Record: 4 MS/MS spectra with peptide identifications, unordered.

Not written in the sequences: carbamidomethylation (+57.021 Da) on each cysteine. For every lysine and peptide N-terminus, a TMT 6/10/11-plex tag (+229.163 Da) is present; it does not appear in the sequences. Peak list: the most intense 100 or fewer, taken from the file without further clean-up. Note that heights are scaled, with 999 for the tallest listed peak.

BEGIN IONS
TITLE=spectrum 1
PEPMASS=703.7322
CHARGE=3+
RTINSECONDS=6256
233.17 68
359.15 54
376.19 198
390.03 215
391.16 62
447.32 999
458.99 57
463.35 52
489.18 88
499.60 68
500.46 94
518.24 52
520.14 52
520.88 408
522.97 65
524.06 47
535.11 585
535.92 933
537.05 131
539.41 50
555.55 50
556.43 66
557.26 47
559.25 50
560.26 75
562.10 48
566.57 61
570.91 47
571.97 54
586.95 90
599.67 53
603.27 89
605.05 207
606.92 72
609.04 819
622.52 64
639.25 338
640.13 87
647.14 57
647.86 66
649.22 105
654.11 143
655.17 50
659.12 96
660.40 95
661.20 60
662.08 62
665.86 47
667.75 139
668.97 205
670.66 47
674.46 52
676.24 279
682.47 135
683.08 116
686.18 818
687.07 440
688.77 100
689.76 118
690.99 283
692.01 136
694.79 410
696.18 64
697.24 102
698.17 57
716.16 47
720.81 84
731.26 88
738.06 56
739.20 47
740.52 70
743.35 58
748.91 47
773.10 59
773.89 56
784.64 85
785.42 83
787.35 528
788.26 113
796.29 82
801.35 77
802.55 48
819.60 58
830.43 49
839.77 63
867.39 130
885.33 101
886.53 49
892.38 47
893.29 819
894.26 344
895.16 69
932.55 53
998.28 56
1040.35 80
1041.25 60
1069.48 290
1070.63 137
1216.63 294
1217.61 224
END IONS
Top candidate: LLEQN[Deamidated]GLAFPFICK
Posterior probability: 0.95
Fragment assignments:
- y(1), 376.19
- y(3), 649.22
- y(4), 796.29
- y(5), 893.29
- y(5)^2, 447.32
- y(6), 1040.35
- y(6)^2, 520.88
- y(7)^2, 556.43
- b(6), 885.33
- b(8), 1069.48
- b(8)^2, 535.11
- b(9), 1216.63
- b(9)^2, 609.04
- b(11)^2, 731.26
- b(12)^2, 787.35
- y(1)-17, 359.15
- y(2)-18, 518.24
- b(13)^2 or b(6)-18, 867.39
- y(5) M+1, 894.26
- y(6) M+1, 1041.25
- b(8) M+1, 1070.63
- b(9) M+1, 1217.61

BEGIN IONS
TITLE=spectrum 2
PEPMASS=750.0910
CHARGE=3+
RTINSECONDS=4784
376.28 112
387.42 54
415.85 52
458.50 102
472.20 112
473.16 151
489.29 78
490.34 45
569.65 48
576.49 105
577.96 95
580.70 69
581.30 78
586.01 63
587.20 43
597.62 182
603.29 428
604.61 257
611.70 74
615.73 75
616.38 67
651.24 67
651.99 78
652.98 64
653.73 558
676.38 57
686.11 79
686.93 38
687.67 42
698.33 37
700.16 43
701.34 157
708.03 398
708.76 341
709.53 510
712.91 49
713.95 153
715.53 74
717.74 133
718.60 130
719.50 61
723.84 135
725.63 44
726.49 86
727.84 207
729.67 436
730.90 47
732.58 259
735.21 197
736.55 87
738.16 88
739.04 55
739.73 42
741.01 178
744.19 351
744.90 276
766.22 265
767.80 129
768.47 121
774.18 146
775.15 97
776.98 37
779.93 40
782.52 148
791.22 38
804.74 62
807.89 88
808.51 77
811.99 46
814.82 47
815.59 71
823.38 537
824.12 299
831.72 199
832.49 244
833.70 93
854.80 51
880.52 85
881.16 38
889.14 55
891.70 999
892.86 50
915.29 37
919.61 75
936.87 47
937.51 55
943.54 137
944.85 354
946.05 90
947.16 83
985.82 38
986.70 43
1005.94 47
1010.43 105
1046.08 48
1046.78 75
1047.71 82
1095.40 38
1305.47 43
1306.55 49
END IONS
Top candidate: KGEGLPNFDNN[Deamidated]NIK
Posterior probability: 0.90
Fragment assignments:
- y(1), 376.28
- y(2), 489.29
- y(3), 603.29
- y(5), 832.49
- y(8)^2, 604.61
- y(9)^2, 653.73
- y(13)^2, 831.72
- b(5), 943.54
- b(7)^2, 577.96
- b(9)^2, 708.76
- b(10)^2, 766.22
- b(11)^2, 823.38
- b(12)^2, 880.52
- a(2), 616.38
- b(5)^2 or y(2)-17, 472.20
- parent-18^3, 744.19

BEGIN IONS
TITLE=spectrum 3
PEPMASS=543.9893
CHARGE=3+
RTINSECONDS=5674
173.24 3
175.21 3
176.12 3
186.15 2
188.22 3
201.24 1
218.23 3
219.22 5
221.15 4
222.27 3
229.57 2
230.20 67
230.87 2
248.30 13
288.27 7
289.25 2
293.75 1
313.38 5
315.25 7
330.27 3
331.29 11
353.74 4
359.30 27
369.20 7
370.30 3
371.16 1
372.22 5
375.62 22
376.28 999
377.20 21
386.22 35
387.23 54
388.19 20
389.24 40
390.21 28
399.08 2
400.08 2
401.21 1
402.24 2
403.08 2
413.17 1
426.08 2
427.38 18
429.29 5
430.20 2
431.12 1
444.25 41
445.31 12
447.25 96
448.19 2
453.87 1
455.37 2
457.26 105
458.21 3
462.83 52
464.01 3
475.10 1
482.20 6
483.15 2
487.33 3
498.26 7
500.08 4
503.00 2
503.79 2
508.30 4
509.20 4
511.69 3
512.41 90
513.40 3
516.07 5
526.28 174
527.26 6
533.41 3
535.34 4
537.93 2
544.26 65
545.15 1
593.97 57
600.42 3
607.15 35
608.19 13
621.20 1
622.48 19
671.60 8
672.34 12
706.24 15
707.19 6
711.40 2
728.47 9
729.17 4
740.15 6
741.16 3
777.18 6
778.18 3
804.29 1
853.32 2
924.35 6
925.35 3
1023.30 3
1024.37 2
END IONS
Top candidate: PNLADLAVYGVLR
Posterior probability: 0.90
Fragment assignments:
- y(3), 387.23
- y(4), 444.25
- y(7)^2, 389.24
- b(7)^2, 462.83
- b(8)^2, 512.41
- b(9)^2, 593.97
- a(3), 526.28
- y(3) M+1, 388.19
- y(4) M+1, 445.31

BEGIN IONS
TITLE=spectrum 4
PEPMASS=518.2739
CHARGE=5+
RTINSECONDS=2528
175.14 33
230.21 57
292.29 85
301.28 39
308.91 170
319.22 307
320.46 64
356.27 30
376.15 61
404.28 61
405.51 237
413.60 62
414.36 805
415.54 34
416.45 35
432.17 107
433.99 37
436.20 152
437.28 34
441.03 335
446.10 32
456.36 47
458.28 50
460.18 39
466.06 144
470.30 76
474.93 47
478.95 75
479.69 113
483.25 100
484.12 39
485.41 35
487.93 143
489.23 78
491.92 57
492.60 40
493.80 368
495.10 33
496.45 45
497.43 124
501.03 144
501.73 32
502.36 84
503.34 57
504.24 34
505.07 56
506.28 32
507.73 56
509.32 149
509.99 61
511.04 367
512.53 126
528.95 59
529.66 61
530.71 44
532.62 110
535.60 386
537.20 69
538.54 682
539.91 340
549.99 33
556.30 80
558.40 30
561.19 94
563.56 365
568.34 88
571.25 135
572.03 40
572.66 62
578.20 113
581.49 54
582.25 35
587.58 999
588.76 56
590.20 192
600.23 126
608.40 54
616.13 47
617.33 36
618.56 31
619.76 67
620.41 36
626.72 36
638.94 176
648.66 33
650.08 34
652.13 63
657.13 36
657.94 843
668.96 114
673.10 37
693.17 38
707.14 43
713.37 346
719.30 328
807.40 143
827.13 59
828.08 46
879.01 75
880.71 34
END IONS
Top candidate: TDHGADIVSRPPHFPGGPSLGSR isolated at M+1
Posterior probability: 0.98
Fragment assignments:
- y(1), 175.14
- y(3), 319.22
- y(4), 432.17
- y(6)^2, 308.91
- y(13)^3, 436.20
- y(20)^3, 668.96
- b(3)^2, 292.29
- b(9)^2, 563.56
- b(13)^2, 807.40
- b(13)^3, 538.54
- b(16)^3, 638.94
- b(17)^3, 657.94
- b(19)^3, 719.30
- y(5)-17, 502.36
- y(10)^2 or y(14)^3, 487.93
- b(14)^3 or y(17)^3, 587.58

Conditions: The sample is from Mus musculus. The protease used was trypsin. Fragmentation: CID. Fragment tolerance: 0.5 m/z.